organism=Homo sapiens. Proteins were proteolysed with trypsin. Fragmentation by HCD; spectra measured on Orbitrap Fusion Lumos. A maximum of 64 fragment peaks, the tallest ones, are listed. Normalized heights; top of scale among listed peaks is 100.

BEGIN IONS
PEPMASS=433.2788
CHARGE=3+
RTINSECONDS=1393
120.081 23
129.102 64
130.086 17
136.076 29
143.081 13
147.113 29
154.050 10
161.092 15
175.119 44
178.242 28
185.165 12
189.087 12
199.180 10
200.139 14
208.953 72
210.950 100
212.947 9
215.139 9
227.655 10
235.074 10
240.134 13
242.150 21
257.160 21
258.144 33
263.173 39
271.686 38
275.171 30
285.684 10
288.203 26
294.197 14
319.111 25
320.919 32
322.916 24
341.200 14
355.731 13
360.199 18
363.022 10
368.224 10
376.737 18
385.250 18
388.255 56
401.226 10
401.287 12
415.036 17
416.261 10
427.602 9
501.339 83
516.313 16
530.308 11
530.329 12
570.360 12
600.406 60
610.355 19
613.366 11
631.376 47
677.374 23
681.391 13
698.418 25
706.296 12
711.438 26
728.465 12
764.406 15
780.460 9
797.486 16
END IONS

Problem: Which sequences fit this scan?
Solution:
1) KKELAQVLLQK (0.99)

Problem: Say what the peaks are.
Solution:
147.11 → y1
275.17 → y2
388.26 → y3
501.34 → y4
600.41 → y5
728.47 → y6
129.10 → b2 2+
570.36 → b5
285.68 → b5 2+
698.42 → b6
797.49 → b7
130.09 → y1-NH3
257.16 → y2-H2O
258.14 → y2-NH3
711.44 → y6-NH3
681.39 → b6-NH3
341.20 → b6-NH3 2+
780.46 → b7-NH3
427.60 → prec-NH3 3+

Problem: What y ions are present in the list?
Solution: y1, y2, y3, y4, y5 and y6.